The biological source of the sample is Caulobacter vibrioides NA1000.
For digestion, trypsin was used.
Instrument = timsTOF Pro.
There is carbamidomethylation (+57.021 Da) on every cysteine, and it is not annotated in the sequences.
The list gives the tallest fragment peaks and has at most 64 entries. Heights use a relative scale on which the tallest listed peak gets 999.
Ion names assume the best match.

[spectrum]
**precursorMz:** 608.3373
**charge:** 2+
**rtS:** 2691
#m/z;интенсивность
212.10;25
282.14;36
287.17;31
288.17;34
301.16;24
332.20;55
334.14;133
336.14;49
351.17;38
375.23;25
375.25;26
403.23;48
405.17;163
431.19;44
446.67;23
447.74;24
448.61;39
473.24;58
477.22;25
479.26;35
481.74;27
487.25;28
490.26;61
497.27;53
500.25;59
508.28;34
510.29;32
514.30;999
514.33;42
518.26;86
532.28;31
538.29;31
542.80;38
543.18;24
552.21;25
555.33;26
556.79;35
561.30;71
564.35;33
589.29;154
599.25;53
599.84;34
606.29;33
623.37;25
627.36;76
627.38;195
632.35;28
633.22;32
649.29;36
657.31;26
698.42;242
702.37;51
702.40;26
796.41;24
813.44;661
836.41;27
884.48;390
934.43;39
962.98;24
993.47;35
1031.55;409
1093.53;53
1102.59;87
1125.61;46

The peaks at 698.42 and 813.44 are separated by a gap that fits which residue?
Here the gap is 115.02, a match for aspartate (D) with its residue mass of 115.03.

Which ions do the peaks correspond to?
mz,ion
514.30,y4
627.38,y5
698.42,y6
813.44,y7
884.48,y8
1031.55,y9
1102.59,y10
332.20,b3
403.23,b4
518.26,b5
589.29,b6
702.37,b7
497.27,y4-NH3
796.41,y7-NH3
542.80,y10-H2O++
500.25,b5-H2O
490.26,a5
561.30,a6
334.14,internal-FAD
405.17,internal-AFAD

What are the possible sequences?
LAFADAIPLER 99%

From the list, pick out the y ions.
y4, y5, y6, y7, y8, y9 and y10.

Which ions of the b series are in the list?
b3, b4, b5, b6 and b7.

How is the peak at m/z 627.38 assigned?
The peak at m/z 627.38 is assigned to y5, which represents the last 5 residues (IPLER), charge 1+.